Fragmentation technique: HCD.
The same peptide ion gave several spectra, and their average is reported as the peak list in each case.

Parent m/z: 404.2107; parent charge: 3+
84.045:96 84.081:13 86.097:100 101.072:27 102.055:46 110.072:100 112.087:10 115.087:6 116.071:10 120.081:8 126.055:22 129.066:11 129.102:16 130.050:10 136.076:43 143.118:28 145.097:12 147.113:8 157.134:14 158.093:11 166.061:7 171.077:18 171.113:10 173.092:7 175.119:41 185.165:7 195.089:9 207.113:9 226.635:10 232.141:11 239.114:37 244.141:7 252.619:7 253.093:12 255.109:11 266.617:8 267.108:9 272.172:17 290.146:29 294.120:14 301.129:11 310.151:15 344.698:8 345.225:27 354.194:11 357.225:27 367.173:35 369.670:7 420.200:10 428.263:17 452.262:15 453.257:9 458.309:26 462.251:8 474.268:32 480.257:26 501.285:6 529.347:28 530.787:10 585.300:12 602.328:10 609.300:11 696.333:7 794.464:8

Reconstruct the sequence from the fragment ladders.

The precursor sits at m/z 404.2107 with charge 3+, so the neutral mass is 1209.610 Da.

y series, C-terminal end first, starting from the mass of water plus a proton (19.018):
y1 175.119: +156.101 = R
y2 290.146: +115.027 = a gap consistent with D
y4 474.268: +184.122 = tentatively A + L/I, order unknown
y5 602.328: +128.060 = Q
Delta (MH+ - last y): 608.29 = an open gap

Here is the b series, read from the N-terminus and starting from a proton (1.007):
b2 239.114: +238.107 = tentatively H + T, order unknown
b3 310.151: +71.037 = A
b4 367.173: +57.022 = G
b5 480.257: +113.084 = L/I
b6 609.300: +129.043 = E

Combined: [238.107]AGLEQ[184.122][115.027]R. These steps give only the mass of each gap. L = Leu or Ile.

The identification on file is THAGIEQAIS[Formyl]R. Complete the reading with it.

238.107: TH, 238.107 by calculation
184.122: AI, 184.121 by calculation
115.027: S[Formyl], 115.027 by calculation
Calculated mass 1209.610 Da; observed 1209.610 Da.

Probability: 99%
Identified fragments: {"84.045": "imm(E-H2O)", "86.097": "imm(L/I)", "101.072": "imm(Q)", "102.055": "imm(E)", "110.072": "imm(H)", "112.087": "imm(R-NH3)", "158.093": "y1-NH3", "175.119": "y1", "239.114": "b2", "290.146": "y2", "310.151": "b3", "367.173": "b4", "452.262": "a5", "462.251": "b5-H2O", "474.268": "y4", "480.257": "b5", "585.300": "y5-NH3", "602.328": "y5", "609.300": "b6"}